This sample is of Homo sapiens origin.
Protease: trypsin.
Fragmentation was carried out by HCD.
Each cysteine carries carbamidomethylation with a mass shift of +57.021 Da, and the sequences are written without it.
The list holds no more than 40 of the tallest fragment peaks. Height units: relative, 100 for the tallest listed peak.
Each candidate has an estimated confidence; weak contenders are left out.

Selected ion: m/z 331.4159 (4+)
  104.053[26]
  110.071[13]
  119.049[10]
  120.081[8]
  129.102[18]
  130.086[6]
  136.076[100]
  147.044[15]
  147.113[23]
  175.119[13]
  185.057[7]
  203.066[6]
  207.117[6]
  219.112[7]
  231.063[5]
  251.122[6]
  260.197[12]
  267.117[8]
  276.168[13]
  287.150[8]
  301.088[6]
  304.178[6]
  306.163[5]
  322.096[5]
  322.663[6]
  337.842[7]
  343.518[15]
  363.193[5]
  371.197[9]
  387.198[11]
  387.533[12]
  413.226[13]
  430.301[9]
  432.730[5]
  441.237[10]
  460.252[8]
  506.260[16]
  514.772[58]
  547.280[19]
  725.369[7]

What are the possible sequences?
YMFRPSQHTR 99%

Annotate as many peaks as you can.
104.05 imm. M
110.07 imm. H
120.08 imm. F
136.08 imm. Y
175.12 y1
207.12 y3++
267.12 a2
276.17 y2
304.18 internal-FR
343.52 y8+++
363.19 y6++
387.20 y9+++
387.53 y9+++ iso1
413.23 y3
432.73 y7-NH3++
441.24 y7++
506.26 y8-NH3++
514.77 y8++
725.37 y6

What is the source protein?
Inhibin alpha chain (INHA, P05111), residues 113 to 122.

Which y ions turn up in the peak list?
y1, y2, y3, y6, y7, y8 and y9.

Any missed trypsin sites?
No, none.

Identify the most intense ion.
The identity of the m/z 136.076 peak is imm. Y: the immonium ion of tyrosine.